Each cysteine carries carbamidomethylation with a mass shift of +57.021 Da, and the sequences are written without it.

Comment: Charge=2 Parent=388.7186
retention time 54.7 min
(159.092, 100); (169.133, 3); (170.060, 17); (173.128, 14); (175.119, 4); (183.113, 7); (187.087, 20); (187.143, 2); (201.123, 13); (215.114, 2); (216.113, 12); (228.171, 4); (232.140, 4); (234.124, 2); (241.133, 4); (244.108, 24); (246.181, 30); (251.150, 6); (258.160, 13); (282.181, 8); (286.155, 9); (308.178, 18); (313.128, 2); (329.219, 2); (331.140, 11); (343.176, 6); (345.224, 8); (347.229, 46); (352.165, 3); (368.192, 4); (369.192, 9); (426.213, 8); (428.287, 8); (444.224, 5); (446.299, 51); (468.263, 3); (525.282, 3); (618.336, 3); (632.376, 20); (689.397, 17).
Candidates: {"SGWVTVK": 0.99}
Modified residues: none | Molecular formula: C36H57N9O10 | Theoretical neutral mass: 775.4228 Da | Share of listed intensity explained: 79% | Cleavages seen: 5 of 6 | Stretches of unproven order: V6-K7
Assignments: immonium W 159.092, internal-VT-CO 173.128, internal-VT-H2O 183.113, internal-VT 201.123, internal-GW-CO 216.113, y2-H2O 228.171, internal-GW 244.108, y2 246.181, internal-WV-CO 258.160, internal-WV 286.155, y5-NH3++ 308.178, b3-H2O 313.128, y3-H2O 329.219, b3 331.140, internal-GWV 343.176, y3 347.229, y4-H2O 428.287, internal-GWVT 444.224, y4 446.299, y5 632.376, y6 689.397

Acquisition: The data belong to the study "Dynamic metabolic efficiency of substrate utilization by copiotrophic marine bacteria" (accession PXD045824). The study covers Alteromonas macleodii and Ruegeria pomeroyi DSS-3. Experimental condition: strain: DSS-3; material: cells; medium: glucose + acetate. Protease: trypsin. Acquisition instrument: Orbitrap Fusion.